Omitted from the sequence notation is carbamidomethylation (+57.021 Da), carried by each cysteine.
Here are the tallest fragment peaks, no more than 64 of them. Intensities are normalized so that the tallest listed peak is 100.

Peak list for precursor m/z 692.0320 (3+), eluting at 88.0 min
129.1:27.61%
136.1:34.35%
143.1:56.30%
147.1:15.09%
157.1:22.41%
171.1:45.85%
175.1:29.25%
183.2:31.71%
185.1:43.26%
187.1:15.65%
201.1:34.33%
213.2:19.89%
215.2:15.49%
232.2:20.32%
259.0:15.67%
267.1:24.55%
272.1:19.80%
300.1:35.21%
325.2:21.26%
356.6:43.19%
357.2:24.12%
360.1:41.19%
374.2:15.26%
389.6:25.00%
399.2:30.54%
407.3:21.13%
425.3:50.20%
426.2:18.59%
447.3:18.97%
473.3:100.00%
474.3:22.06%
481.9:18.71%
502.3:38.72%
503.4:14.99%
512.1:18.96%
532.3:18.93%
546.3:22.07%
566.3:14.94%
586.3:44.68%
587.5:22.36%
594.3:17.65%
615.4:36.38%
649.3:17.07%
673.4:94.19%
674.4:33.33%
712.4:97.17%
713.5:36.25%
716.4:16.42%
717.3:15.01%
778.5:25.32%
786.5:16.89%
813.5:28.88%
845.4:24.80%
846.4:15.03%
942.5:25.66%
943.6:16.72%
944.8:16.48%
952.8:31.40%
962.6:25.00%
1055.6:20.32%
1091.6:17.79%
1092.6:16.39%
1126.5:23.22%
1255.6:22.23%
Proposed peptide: VAPSDVLHEALETPLETPR, 99%
Modified residues: none
Monoisotopic mass: 2073.0742 Da
Backbone bonds with an ion: 12 of 18
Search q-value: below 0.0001
Taxon: Mycolicibacterium smegmatis
Neutral mass: 2073.074 Da
Identified fragments:
129.1:27.61% unknown
136.1:34.35% unknown
143.1:56.30% a2
147.1:15.09% unknown
157.1:22.41% y1-H2O
171.1:45.85% b2
175.1:29.25% y1
183.2:31.71% unknown
185.1:43.26% unknown
187.1:15.65% y3^2+
201.1:34.33% unknown
213.2:19.89% unknown
215.2:15.49% unknown
232.2:20.32% unknown
259.0:15.67% unknown
267.1:24.55% unknown
272.1:19.80% y2
300.1:35.21% unknown
325.2:21.26% unknown
356.6:43.19% unknown
357.2:24.12% unknown
360.1:41.19% unknown
374.2:15.26% unknown
389.6:25.00% unknown
399.2:30.54% unknown
407.3:21.13% y7^2+
425.3:50.20% unknown
426.2:18.59% unknown
447.3:18.97% unknown
473.3:100.00% unknown
474.3:22.06% unknown
481.9:18.71% unknown
502.3:38.72% y4
503.4:14.99% y4 iso1
512.1:18.96% unknown
532.3:18.93% unknown
546.3:22.07% unknown
566.3:14.94% unknown
586.3:44.68% unknown
587.5:22.36% unknown
594.3:17.65% unknown
615.4:36.38% y5
649.3:17.07% unknown
673.4:94.19% unknown
674.4:33.33% unknown
712.4:97.17% y6
713.5:36.25% y6 iso1
716.4:16.42% unknown
717.3:15.01% unknown
778.5:25.32% unknown
786.5:16.89% unknown
813.5:28.88% y7
845.4:24.80% unknown
846.4:15.03% unknown
942.5:25.66% y8
943.6:16.72% y8 iso1
944.8:16.48% unknown
952.8:31.40% y17^2+
962.6:25.00% unknown
1055.6:20.32% y9
1091.6:17.79% unknown
1092.6:16.39% unknown
1126.5:23.22% y10
1255.6:22.23% y11

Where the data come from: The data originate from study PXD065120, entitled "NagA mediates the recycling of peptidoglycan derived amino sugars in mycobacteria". The biological source of the sample is Mycolicibacterium smegmatis. Conditions of this sample: material: whole cells; medium: Middlebrook 7H9; time: mid-exponential phase (OD600 0.8); genotype: wild type. The enzyme used for digestion was trypsin. Measurements were performed with Orbitrap Fusion as the instrument. Fragment tolerance: 0.5 m/z.